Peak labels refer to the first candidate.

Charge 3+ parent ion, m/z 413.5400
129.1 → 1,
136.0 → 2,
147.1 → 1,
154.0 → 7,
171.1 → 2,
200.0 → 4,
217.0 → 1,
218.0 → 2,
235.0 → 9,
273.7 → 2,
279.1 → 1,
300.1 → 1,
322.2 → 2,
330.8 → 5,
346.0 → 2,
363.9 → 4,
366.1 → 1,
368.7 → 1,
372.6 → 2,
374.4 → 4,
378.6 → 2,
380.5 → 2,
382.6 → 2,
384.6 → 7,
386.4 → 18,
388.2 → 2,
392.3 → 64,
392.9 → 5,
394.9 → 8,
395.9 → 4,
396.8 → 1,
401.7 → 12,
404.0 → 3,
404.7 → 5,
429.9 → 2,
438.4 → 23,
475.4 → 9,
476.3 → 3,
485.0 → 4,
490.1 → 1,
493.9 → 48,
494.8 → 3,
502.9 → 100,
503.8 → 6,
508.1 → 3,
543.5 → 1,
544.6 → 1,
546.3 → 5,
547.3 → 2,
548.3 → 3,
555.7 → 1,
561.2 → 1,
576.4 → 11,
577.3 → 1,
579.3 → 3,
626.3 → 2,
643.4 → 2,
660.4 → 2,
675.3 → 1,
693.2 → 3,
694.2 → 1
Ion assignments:
y(3) 388.2
y(4) 475.4
y(5) 546.3
y(6) 660.4
y(6)²⁺ 330.8
y(8)²⁺ 394.9
y(9)²⁺ 438.4
y(10)²⁺ 502.9
y(11)²⁺ 576.4
b(2) 235.0
b(5) 508.1
b(6) 579.3
b(7) 693.2
y(10)-H2O²⁺ 493.9
y(4)+i 476.3
y(5)+i 547.3
b(7)+i 694.2
Likeliest peptide: SM(ox)ESGANASLKK [very high]
Modified residues: oxidation on M2 | Theoretical neutral mass: 1237.5973 Da | Error: +0.7 ppm | Share of listed intensity explained: 55% | Backbone bonds with an ion: 9 of 11 | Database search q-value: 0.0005 | Order taken from the database: L10-K12

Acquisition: The protease here was trypsin. Instrument and fragmentation method: LTQ Orbitrap Velos, CID. Low-resolution MS/MS; allow 0.5 m/z on fragment masses.